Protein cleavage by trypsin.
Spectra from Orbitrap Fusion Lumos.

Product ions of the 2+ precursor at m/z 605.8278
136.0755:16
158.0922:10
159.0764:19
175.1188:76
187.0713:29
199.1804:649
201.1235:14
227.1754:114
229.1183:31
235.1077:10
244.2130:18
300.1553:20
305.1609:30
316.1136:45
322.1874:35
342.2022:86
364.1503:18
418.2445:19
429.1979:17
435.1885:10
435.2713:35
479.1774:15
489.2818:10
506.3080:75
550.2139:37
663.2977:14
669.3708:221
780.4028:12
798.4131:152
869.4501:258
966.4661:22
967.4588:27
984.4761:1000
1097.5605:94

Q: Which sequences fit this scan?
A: LIDAEYALFR [firm]

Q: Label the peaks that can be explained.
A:
y8 984.48
a2 199.18
y7 869.45
y5 669.37
y6 798.41
b2 227.18
y9 1097.56
b3 342.20
y1 175.12
y4 506.31
int. DAE 316.11
y2 322.19
y3 435.27
int. ID 229.12
y2-NH3 305.16
int. DA 187.07
y8-NH3 967.46
y8-H2O 966.47
int. IDA 300.16
y3-NH3 418.24
int. DA-CO 159.08
int. AEY 364.15
int. IDAE 429.20
Imm-Y 136.08
int. DAEY 479.18
int. ID-CO 201.12
y6-H2O 780.40
y1-NH3 158.09
int. AEYA 435.19
int. YA 235.11
y4-NH3 489.28